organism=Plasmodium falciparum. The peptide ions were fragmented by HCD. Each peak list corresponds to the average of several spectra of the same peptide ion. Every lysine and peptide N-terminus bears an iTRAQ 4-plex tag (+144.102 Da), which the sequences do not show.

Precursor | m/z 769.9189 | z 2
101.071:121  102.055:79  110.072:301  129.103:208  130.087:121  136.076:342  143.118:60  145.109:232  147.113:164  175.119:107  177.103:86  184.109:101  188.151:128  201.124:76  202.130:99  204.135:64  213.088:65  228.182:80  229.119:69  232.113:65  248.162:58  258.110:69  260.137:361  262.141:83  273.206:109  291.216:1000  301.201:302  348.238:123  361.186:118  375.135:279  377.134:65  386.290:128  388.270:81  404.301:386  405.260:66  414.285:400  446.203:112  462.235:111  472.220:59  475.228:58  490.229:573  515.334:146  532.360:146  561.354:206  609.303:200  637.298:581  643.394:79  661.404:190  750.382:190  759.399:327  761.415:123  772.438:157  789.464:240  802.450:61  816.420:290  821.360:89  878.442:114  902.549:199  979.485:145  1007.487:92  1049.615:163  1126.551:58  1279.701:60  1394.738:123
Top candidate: DTEFIQEQLK (0.99)
Formula: C63[13C]6H111N15[15N]2O22; Monoisotopic mass: 1537.8232 Da; Intensity explained: 56%; Bonds covered: 9 of 9; Stretches of unproven order: none
Peak assignments: Q immonium 101.071; E immonium 102.055; intact tag 145.109; internal-QE 258.110; b1 260.137; y1-18 273.206; y1 291.216; b2 361.186; y2-18 386.290; y2 404.301; a3 462.235; b3-18 472.220; b3 490.229; y3-17 515.334; y3 532.360; a4 609.303; b4 637.298; y4-18 643.394; y4 661.404; b5 750.382; precursor-17^2+ 761.415; y5-17 772.438; y5 789.464; b6 878.442; y6 902.549; a7 979.485; b7 1007.487; y7 1049.615; y9 1279.701